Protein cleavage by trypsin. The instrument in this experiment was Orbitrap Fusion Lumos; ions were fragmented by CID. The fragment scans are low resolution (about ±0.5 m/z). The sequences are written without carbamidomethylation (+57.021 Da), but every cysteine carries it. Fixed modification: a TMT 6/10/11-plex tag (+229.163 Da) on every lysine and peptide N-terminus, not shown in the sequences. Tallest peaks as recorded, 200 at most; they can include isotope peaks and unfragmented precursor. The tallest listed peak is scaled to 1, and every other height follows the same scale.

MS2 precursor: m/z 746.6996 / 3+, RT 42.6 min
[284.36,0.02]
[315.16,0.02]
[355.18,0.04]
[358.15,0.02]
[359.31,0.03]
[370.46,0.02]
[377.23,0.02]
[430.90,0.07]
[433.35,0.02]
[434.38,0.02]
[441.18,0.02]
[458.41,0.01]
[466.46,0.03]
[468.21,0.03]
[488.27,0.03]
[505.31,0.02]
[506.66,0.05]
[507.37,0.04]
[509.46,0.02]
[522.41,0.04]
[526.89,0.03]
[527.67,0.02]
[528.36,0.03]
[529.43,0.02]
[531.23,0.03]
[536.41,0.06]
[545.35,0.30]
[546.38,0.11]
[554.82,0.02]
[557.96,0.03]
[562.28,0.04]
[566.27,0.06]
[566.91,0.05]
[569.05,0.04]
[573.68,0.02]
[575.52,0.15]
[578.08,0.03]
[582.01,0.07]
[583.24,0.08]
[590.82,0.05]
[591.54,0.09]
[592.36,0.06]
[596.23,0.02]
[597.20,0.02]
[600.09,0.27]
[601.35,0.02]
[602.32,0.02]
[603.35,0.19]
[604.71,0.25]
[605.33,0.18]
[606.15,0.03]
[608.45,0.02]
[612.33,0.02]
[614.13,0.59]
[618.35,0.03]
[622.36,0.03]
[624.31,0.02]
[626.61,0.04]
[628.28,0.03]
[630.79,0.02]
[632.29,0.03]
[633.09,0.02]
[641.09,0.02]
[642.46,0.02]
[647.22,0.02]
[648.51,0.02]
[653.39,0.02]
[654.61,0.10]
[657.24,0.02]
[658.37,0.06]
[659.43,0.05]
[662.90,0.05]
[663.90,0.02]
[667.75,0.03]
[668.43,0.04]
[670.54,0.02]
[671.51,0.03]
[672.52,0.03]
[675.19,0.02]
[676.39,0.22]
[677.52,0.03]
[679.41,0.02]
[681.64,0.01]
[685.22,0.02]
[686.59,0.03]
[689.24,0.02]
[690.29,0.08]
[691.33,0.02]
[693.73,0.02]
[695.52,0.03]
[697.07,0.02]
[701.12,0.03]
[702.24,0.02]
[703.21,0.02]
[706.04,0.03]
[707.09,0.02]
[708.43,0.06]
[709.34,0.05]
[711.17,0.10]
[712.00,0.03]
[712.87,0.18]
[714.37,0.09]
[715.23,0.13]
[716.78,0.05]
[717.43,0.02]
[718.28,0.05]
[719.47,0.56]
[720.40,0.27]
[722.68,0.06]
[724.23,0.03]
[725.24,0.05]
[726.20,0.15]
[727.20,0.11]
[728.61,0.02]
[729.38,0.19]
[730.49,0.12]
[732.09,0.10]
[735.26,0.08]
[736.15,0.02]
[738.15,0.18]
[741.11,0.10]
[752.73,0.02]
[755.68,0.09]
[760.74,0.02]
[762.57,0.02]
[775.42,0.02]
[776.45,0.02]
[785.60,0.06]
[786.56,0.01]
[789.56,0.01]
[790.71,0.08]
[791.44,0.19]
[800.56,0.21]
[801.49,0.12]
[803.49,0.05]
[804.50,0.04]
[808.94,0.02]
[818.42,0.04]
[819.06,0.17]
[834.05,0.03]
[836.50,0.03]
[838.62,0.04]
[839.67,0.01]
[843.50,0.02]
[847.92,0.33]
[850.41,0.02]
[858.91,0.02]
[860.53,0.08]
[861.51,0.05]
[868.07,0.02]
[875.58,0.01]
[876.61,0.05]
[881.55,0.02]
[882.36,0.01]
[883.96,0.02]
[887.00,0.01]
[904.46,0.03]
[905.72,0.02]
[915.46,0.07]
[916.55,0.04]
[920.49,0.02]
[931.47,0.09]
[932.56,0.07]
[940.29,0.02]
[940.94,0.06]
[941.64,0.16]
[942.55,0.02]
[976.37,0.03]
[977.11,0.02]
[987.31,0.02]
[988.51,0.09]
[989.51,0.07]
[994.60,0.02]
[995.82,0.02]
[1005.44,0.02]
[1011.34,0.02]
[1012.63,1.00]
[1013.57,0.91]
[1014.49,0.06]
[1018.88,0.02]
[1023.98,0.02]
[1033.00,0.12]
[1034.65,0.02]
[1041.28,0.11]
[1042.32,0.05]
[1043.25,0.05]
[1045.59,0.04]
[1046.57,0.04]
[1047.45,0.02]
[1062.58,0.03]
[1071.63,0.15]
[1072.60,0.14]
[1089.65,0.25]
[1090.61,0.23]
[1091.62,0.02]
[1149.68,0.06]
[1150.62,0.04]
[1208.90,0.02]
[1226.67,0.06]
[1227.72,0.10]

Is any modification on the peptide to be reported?
No, none.

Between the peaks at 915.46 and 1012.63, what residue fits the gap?
The spacing comes out at 97.17. That corresponds to proline (P), residue mass 97.05.

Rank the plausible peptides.
EEDSLGAGTHPDAAIPSGER (very strong)

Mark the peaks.
359.31 is b1; 488.27 is b2; 545.35 is y5; 546.38 is y5 M+1; 575.52 is y11^2+; 603.35 is b3; 614.13 is b10^2+; 654.61 is y13^2+; 658.37 is y6; 690.29 is b4 or y14^2+; 729.38 is y7; 741.11 is prec-18^3+; 755.68 is b13^2+; 800.56 is y8; 801.49 is y8 M+1; 803.49 is b5; 860.53 is b6; 861.51 is b6 M+1; 915.46 is y9; 916.55 is y9 M+1; 931.47 is b7; 932.56 is b7 M+1; 988.51 is b8; 989.51 is b8 M+1; 1012.63 is y10; 1071.63 is b9-18; 1089.65 is b9; 1149.68 is y11; 1150.62 is y11 M+1; 1226.67 is b10